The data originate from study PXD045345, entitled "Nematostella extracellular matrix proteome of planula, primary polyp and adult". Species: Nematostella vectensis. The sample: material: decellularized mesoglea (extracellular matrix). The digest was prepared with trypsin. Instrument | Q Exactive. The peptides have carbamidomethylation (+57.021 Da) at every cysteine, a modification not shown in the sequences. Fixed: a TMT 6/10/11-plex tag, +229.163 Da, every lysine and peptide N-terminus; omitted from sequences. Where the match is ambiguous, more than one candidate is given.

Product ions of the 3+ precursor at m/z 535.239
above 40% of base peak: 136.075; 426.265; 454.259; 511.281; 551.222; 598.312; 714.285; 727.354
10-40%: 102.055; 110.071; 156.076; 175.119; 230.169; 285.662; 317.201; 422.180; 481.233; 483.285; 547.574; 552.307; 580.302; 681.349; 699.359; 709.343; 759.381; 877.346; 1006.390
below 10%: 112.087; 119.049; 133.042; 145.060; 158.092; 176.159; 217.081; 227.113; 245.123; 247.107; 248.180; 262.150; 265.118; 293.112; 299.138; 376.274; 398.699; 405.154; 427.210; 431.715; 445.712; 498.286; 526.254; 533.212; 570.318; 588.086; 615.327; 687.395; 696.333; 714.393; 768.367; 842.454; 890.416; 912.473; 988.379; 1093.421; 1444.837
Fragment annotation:
102.055 imm(E)
110.071 imm(H)
112.087 imm(R-NH3)
133.042 imm(C(cam))
136.075 imm(Y)
145.060 internal GS
158.092 y1-NH3
175.119 y1
217.081 internal SE
230.169 intact tag
245.123 y2-NH3
262.150 y2
265.118 internal EY-CO
293.112 internal EY
317.201 b1
405.154 y3-NH3
422.180 y3
426.265 a2
445.712 b6²⁺
454.259 b2
483.285 a3
511.281 b3
533.212 y4-H2O
551.222 y4
570.318 a4
580.302 b4-H2O
598.312 b4
699.359 a5
709.343 b5-H2O
714.285 y5
727.354 b5
877.346 y6
890.416 b6
988.379 y7-H2O
1006.390 y7
1093.421 y8
Sequence: SHGSEYYECSR (near certain)
Chemical formula: C64[13C]4H99N18[15N]O24S | Theoretical neutral mass: 1602.6936 Da | Intensity explained: 78% | Bonds covered: 10 of 10 | Source protein: RBR-type E3 ubiquitin transferase (NEMVEDRAFT_v1g228186, A7RK36) | Position in protein: 311-321 | Residues the ladder does not order: none